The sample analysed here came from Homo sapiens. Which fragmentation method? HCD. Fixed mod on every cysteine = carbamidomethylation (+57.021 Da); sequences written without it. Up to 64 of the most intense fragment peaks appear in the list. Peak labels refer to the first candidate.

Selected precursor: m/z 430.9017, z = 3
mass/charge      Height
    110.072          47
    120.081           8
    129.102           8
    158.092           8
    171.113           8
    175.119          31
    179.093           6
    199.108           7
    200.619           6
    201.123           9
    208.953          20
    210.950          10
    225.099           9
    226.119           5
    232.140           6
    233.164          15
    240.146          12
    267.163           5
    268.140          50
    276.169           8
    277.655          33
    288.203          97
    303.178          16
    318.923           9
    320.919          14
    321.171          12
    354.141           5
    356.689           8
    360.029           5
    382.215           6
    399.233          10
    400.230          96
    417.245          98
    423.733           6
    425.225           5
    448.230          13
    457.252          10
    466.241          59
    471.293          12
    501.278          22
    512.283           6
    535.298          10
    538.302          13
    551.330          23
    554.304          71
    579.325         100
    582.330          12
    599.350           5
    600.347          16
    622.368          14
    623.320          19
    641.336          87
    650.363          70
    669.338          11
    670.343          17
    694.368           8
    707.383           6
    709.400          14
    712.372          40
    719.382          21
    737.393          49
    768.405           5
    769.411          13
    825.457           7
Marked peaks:
110.072,H immonium
158.092,y1-NH3
171.113,int. PT-CO
175.119,y1
199.108,int. PT
225.099,int. SH
240.146,a2
268.140,b2
277.655,y4++
288.203,y2
321.171,y5++
354.141,int. SHE
356.689,y6++
399.233,y3-H2O
417.245,y3
425.225,p-NH3+++
448.230,b4-H2O
466.241,b4
512.283,y9++
551.330,a5
554.304,y4
579.325,b5
622.368,a6
623.320,y5-H2O
641.336,y5
650.363,b6
694.368,y6-H2O
709.400,a7
712.372,y6
719.382,b7-H2O
737.393,b7
825.457,y7
Best hit: [Gln->pyro-Glu]-QRPTIASHELR
Certainty: almost certain
Precursor mass error: -0.6 ppm | Share of listed intensity explained: 72% | Measured neutral mass: 1289.683 Da